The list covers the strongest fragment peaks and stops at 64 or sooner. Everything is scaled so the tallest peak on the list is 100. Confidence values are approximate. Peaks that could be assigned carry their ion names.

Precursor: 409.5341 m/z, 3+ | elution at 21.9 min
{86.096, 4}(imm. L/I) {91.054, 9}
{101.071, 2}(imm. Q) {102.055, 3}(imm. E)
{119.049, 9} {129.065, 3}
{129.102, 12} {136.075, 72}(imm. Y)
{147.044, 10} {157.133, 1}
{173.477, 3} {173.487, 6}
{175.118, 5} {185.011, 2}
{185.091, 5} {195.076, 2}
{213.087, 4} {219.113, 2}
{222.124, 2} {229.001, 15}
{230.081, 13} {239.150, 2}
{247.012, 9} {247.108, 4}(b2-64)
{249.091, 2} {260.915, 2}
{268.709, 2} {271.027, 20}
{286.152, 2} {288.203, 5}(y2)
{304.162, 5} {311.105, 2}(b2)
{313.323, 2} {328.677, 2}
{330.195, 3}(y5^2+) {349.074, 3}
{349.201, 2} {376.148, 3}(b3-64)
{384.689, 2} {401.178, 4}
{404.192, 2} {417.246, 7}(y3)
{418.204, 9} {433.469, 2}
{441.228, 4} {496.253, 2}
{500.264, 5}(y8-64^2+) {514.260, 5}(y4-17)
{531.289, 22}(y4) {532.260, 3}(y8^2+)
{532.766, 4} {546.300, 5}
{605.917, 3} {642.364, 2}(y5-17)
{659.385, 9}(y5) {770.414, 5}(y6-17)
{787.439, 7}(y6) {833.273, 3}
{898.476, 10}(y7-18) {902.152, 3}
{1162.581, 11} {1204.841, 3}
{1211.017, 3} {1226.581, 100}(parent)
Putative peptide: YM(ox)EQKNERL (0.99)
Elemental formula: C51H83N15O18S
Monoisotopic mass: 1225.5761 Da
Error: +3.5 ppm
Bonds covered: 7 of 8
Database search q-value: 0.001
Source protein: Eukaryotic translation initiation factor 3 subunit B (EIF3B, P55884)
Location: 768-776
Neutral mass: 1225.580 Da

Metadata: The specimen is from Homo sapiens. Sample conditions: run type: fraction series; strain: SK-N-MC expressing HLA-A*02:01; material: cells; health: Ewing sarcoma; treatment: untreated; extract: HLA class I peptides (bb7.2 immunoprecipitation); fraction: 2. Which protease was used? None; the peptides were measured undigested. Note that the instrument was Orbitrap Fusion.